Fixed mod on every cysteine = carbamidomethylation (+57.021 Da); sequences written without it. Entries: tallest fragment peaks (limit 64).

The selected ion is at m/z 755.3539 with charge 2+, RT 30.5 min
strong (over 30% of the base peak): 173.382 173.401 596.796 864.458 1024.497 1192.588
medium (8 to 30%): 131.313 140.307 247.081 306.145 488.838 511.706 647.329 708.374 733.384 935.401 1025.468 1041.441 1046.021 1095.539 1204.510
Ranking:
- TDTPACGVSLGFER, 90%
Modifications: only the fixed ones | Molecular formula: C63H100N18O23S | Precursor mass error: +0.2 ppm | Share of listed intensity explained: 41% | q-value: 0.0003 | Protein's organism: Ferrimicrobium acidiphilum | Precursor neutral mass: 1508.693 Da | Residues the ladder does not order: T1-D2, G7-V8, S9-R14
Ion assignments: 596.796 (y11++) | 647.329 (y12++) | 708.374 (y6+) | 864.458 (y8+) | 1024.497 (y9+) | 1095.539 (y10+) | 1192.588 (y11+)

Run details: The sample under study is from Ferrimicrobium acidiphilum DSM 19497. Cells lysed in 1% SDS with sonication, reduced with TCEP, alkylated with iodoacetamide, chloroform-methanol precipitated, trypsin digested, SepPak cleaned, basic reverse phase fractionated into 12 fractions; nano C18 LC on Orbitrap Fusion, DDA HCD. The sample: run type: fraction series; strain: DSM 19497; material: cells; fraction: basic reverse phase fraction 07. The digestion used trypsin. Fragmentation by HCD; spectra measured on Orbitrap Fusion.